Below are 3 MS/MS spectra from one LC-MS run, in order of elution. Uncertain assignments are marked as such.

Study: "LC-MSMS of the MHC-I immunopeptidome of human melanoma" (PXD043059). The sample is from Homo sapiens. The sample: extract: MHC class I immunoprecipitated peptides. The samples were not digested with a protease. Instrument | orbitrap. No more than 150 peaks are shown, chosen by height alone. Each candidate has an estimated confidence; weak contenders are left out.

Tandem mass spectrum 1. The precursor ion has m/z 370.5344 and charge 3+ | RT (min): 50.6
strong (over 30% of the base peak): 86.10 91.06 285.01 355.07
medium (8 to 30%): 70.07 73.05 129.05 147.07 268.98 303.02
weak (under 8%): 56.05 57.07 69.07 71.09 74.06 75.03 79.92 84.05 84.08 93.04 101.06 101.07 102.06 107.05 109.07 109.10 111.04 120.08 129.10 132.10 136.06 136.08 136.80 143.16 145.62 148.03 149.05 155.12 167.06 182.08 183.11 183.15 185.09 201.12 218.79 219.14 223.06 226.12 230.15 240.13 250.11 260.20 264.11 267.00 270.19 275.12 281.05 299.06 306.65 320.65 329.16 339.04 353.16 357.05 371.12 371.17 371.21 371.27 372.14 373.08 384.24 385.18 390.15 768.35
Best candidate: HHDHLQPLL
Certainty: 55%
Peak annotations:
70.07 immonium P
84.05 immonium Q-NH3
86.10 immonium L/I
101.07 immonium Q
132.10 y1
264.11 b4^2
275.12 b2
320.65 b5^2
372.14 b3-H2O
390.15 b3
768.35 b6

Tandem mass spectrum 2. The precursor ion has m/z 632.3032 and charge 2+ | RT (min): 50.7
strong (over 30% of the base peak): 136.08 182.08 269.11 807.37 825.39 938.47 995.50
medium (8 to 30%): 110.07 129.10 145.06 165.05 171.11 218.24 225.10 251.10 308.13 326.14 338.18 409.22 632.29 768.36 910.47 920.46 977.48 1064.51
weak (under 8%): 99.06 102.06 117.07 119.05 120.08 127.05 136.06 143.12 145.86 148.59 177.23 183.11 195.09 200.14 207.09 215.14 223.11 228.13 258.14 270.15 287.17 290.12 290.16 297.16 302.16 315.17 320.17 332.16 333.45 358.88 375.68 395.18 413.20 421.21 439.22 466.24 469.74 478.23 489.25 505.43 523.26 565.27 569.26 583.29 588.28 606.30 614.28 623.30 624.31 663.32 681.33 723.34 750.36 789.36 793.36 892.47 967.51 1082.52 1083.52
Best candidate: HSIAGGTGSGLGSY
Certainty: 99%
Formula: C53H82N16O20
Peak annotations:
110.07 immonium H
117.07 internal GS-CO
127.05 internal GS-H2O
136.08 immonium Y
143.12 internal GL-CO
145.06 internal GS
171.11 internal GL
182.08 y1
207.09 b2-H2O
225.10 b2
228.13 internal GLG
251.10 y2-H2O
258.14 internal SGL
269.11 y2
308.13 y3-H2O
315.17 internal GSGL
320.17 b3-H2O
326.14 y3
332.16 b8-H2O^2
338.18 b3
375.68 b9-H2O^2
409.22 b4
413.20 b10^2
421.21 y4-H2O
439.22 y4
466.24 b5
469.74 b11^2
478.23 y5-H2O
489.25 b12-H2O^2
523.26 b6
565.27 y6-H2O
606.30 b7-H2O
623.30 precursor-H2O^2
624.31 b7
663.32 b8-H2O
681.33 b8
723.34 y8-H2O
750.36 b9-H2O
768.36 b9
807.37 b10-H2O
825.39 b10
910.47 a11
920.46 b11-H2O
938.47 b11
977.48 b12-H2O
995.50 b12
1064.51 b13-H2O
1082.52 b13
1083.52 b13+i

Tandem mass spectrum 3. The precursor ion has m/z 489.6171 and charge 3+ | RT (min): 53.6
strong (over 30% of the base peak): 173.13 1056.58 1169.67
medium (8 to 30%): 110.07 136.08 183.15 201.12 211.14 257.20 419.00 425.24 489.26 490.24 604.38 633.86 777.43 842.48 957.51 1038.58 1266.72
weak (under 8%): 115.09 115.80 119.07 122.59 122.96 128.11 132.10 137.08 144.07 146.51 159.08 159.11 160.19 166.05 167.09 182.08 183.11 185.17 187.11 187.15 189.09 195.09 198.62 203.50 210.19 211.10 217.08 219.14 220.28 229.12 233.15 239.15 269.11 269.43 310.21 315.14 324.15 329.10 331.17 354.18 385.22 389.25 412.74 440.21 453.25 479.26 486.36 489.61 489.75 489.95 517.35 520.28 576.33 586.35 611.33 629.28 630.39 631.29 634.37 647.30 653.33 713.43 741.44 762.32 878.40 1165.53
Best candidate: SLPLVDTHSKRTL
Certainty: 99%
Formula: C64H111N19O20
Protein's organism: Homo sapiens
Peak annotations:
110.07 immonium H
132.10 y1
173.13 a2
183.11 b2-H2O
183.15 internal LP-CO
189.09 internal DT-CO
201.12 b2
211.14 internal LP
217.08 internal DT
233.15 y2
310.21 internal PLV
389.25 y3
412.74 y7-H2O^2
425.24 internal PLVD
479.26 y8^2
489.61 precursor^3
517.35 y4
520.28 y9-NH3^2
576.33 y10-H2O^2
604.38 y5
633.86 y11^2
634.37 y11^2+i
741.44 y6
842.48 y7
957.51 y8
1038.58 y9-H2O
1056.58 y9
1169.67 y10
1266.72 y11